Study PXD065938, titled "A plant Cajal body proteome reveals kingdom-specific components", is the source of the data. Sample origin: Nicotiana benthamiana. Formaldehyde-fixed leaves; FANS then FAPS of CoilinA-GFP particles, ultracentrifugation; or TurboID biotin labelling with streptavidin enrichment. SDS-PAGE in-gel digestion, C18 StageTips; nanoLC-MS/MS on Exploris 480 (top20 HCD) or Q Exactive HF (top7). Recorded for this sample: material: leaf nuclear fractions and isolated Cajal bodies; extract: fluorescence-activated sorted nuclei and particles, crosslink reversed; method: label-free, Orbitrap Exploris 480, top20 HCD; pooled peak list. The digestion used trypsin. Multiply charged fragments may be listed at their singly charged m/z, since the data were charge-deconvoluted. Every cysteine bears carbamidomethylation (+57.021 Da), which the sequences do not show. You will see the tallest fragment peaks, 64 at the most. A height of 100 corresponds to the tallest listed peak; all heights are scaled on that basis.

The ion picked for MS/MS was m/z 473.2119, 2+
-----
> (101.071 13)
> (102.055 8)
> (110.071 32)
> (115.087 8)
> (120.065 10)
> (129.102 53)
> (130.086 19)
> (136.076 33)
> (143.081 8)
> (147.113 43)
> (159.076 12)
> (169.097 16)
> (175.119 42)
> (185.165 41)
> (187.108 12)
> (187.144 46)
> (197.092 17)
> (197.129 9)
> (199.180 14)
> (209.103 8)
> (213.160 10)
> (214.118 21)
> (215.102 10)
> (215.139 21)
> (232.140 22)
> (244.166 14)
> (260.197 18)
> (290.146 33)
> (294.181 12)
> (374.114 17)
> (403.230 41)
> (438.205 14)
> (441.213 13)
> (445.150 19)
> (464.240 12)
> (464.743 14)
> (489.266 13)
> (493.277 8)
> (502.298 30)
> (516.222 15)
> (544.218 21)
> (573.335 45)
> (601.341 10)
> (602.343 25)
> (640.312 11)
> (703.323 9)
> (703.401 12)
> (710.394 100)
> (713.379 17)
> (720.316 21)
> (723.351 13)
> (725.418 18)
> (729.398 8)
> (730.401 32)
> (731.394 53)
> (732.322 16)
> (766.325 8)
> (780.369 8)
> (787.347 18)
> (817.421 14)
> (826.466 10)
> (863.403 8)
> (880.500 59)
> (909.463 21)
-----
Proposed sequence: TGM[Oxidation]M[Oxidation]AQFK (very likely, 90%)
Calculated monoisotopic mass: 944.4096 Da
Precursor error: -0.3 ppm
Intensity explained: 16%
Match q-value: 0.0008
Observed mass: 944.409 Da
Stretches of unproven order: T1-G2, A5-Q6
Peak annotations:
-----
> (101.071 13) [imm. Q]
> (102.055 8) [unknown]
> (110.071 32) [unknown]
> (115.087 8) [unknown]
> (120.065 10) [unknown]
> (129.102 53) [y1-H2O+]
> (130.086 19) [y1-NH3+]
> (136.076 33) [unknown]
> (143.081 8) [unknown]
> (147.113 43) [y1+]
> (159.076 12) [b2+]
> (169.097 16) [unknown]
> (175.119 42) [unknown]
> (185.165 41) [unknown]
> (187.108 12) [unknown]
> (187.144 46) [unknown]
> (197.092 17) [unknown]
> (197.129 9) [unknown]
> (199.180 14) [unknown]
> (209.103 8) [unknown]
> (213.160 10) [unknown]
> (214.118 21) [unknown]
> (215.102 10) [unknown]
> (215.139 21) [unknown]
> (232.140 22) [unknown]
> (244.166 14) [unknown]
> (260.197 18) [unknown]
> (290.146 33) [unknown]
> (294.181 12) [y2+]
> (374.114 17) [unknown]
> (403.230 41) [unknown]
> (438.205 14) [unknown]
> (441.213 13) [precursor-CH4SO++]
> (445.150 19) [unknown]
> (464.240 12) [unknown]
> (464.743 14) [unknown]
> (489.266 13) [unknown]
> (493.277 8) [y4+]
> (502.298 30) [unknown]
> (516.222 15) [unknown]
> (544.218 21) [unknown]
> (573.335 45) [unknown]
> (601.341 10) [unknown]
> (602.343 25) [unknown]
> (640.312 11) [y5+]
> (703.323 9) [unknown]
> (703.401 12) [unknown]
> (710.394 100) [unknown]
> (713.379 17) [unknown]
> (720.316 21) [unknown]
> (723.351 13) [y6-CH4SO+]
> (725.418 18) [unknown]
> (729.398 8) [unknown]
> (730.401 32) [unknown]
> (731.394 53) [unknown]
> (732.322 16) [unknown]
> (766.325 8) [unknown]
> (780.369 8) [y7-CH4SO+]
> (787.347 18) [y6+]
> (817.421 14) [unknown]
> (826.466 10) [unknown]
> (863.403 8) [unknown]
> (880.500 59) [unknown]
> (909.463 21) [unknown]
-----